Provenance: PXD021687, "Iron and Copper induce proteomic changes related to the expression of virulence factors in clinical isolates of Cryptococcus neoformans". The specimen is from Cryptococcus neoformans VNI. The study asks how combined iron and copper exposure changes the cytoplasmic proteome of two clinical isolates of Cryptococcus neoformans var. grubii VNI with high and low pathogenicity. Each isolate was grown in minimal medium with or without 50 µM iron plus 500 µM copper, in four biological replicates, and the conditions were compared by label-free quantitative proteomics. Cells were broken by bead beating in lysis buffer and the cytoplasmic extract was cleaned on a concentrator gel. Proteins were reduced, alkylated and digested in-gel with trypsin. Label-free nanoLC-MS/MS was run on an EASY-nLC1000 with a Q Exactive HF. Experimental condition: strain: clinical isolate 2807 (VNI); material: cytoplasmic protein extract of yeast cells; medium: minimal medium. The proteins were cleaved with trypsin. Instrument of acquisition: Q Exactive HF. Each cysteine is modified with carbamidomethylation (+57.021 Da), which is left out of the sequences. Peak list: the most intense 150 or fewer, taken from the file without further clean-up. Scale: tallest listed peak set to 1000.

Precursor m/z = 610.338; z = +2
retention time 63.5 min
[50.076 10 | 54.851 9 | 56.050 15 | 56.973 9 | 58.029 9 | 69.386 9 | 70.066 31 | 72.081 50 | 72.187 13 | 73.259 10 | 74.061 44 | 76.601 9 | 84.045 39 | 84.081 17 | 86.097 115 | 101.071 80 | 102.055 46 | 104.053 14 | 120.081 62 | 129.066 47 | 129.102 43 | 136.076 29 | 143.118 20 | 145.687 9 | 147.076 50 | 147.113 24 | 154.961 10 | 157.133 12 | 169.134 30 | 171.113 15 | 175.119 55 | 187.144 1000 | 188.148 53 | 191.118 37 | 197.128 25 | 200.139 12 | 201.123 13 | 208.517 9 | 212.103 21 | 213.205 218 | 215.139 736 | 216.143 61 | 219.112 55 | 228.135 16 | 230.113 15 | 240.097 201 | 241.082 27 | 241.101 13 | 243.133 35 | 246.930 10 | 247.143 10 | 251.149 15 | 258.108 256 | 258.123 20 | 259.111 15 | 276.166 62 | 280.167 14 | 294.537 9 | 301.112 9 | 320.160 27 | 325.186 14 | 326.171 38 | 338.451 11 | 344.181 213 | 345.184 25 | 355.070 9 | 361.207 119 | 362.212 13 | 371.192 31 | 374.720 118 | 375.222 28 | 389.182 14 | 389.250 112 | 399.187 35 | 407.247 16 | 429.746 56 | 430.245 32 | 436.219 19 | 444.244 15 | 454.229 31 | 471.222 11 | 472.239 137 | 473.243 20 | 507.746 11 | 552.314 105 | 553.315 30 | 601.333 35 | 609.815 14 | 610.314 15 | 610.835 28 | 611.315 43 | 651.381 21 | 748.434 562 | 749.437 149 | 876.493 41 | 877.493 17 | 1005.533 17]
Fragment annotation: 175.12 (y1 +R) | 276.17 (y2 +T) | 389.25 (y3 +L) | 552.31 (y4 +Y) | 651.38 (y5 +V) | 748.43 (y6 +P) | 374.72 (y6 2+) | 876.49 (y7 +Q) | 1005.53 (y8 +E) | 215.14 (b2 +TL) | 344.18 (b3 +E) | 472.24 (b4 +Q) | 429.75 (y7-H2O 2+) | 197.13 (b2-H2O) | 326.17 (b3-H2O) | 454.23 (b4-H2O) | 74.06 (a1) | 187.14 (a2) | 444.24 (a4) | 601.33 (p-H2O 2+) | 230.11 (internal EQ-CO) | 240.10 (internal EQ-H2O) | 243.13 (internal LE) | 258.11 (internal EQ) | 325.19 (internal QPV) | 371.19 (internal LEQ) | 70.07 (immonium P) | 72.08 (immonium V) | 84.05 (immonium E-H2O) | 86.10 (immonium L/I) | 101.07 (immonium Q) | 102.06 (immonium E) | 136.08 (immonium Y) | 188.15 (a2 M+1) | 216.14 (b2 M+1) | 241.10 (internal EQ-H2O M+1) | 259.11 (internal EQ M+1) | 345.18 (b3 M+1) | 375.22 (y6 2+ M+1) | 430.25 (y7-H2O 2+ M+1) | 473.24 (b4 M+1) | 553.32 (y4 M+1) | 749.44 (y6 M+1) | 877.49 (y7 M+1)
Putative peptide: TLEQPVYLTR
How sure: secure, 99%
Modified residues: none
Formula: C55H90N14O17
Intensity explained: 78%
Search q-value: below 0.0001
Protein: Coatomer subunit alpha (CNAG_03554, J9VR74)
Species: Cryptococcus neoformans
Order not fixed by the main ion series: T1-L2